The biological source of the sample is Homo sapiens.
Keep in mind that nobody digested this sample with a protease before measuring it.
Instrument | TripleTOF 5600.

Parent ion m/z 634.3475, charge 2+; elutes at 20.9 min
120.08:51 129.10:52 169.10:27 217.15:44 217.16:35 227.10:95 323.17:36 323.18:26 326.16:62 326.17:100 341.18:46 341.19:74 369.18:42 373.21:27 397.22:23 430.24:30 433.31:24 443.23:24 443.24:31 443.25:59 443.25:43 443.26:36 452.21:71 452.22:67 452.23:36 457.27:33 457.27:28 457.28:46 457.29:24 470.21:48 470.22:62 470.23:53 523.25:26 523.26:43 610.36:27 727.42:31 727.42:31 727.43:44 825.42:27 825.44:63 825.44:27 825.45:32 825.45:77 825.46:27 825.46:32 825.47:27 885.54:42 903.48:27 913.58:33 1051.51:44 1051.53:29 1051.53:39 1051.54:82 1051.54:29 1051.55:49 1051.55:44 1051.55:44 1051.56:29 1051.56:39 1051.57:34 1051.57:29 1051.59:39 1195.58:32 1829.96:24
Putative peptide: (pyro)-QASVTAGKVPEVV [90%]
Mods: cyclisation to pyroglutamate on the N-terminus; Theoretical neutral mass: 1266.6820 Da; Mass error: -1.2 ppm; Explained intensity: 13%; Bonds covered: 4 of 12; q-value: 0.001; Measured neutral mass: 1266.680 Da; Order taken from the database: Q1-T5, G7-V9, P10-E11
Annotation:
* 217.15 = y2
* 443.25 = y4
* 727.43 = y7
* 470.23 = b5
* 825.45 = b9
* 1051.54 = b11
* 452.22 = b5-H2O
* 523.25 = b6-H2O